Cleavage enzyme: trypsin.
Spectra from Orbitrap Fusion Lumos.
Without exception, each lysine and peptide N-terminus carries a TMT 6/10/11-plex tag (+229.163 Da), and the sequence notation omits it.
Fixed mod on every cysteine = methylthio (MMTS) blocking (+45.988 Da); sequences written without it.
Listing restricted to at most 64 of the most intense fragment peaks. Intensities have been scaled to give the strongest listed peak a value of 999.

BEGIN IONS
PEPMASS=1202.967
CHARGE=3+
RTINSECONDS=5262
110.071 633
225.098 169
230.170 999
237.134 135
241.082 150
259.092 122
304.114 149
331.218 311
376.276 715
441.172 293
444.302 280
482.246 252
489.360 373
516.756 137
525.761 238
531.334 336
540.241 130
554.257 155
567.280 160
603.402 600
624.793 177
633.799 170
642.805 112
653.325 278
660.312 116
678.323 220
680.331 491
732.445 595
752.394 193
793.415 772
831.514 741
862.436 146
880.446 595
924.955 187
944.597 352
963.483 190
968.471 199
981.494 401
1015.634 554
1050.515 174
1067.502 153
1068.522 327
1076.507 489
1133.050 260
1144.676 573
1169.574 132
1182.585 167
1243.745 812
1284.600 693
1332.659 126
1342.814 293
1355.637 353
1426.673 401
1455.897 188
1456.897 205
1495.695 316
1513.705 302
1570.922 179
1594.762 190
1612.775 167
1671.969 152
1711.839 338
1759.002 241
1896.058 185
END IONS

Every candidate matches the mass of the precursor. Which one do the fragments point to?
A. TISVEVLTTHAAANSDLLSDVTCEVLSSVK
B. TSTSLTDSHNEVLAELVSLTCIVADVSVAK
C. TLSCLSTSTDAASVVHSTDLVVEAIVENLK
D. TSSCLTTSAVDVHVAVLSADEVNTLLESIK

Candidate C, TLSCLSTSTDAASVVHSTDLVVEAIVENLK. Matched b and y ion counts: 4 for A, 2 for B, 35 for C and 3 for D.

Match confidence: 99%
Explained peaks: 110.071 immonium H | 225.098 int HS | 230.170 whole tag | 237.134 int VH | 304.114 int STD | 331.218 b1 | 376.276 y1 | 441.172 int HSTD | 444.302 b2 | 489.360 y2 | 531.334 b3 | 603.402 y3 | 680.331 b4 | 732.445 y4 | 793.415 b5 | 831.514 y5 | 862.436 b6-H2O | 880.446 b6 | 924.955 b16 2+ | 944.597 y6 | 963.483 b7-H2O | 968.471 b17 2+ | 981.494 b7 | 1015.634 y7 | 1050.515 b8-H2O | 1067.502 b19-H2O 2+ | 1068.522 b8 | 1076.507 b19 2+ | 1133.050 b20 2+ | 1144.676 y8 | 1169.574 b9 | 1182.585 b21 2+ | 1243.745 y9 | 1284.600 b10 | 1342.814 y10 | 1355.637 b11 | 1426.673 b12 | 1455.897 y11 | 1456.897 y11 M+1 | 1495.695 b13-H2O | 1513.705 b13 | 1570.922 y12 | 1594.762 b14-H2O | 1612.775 b14 | 1671.969 y13 | 1711.839 b15 | 1759.002 y14 | 1896.058 y15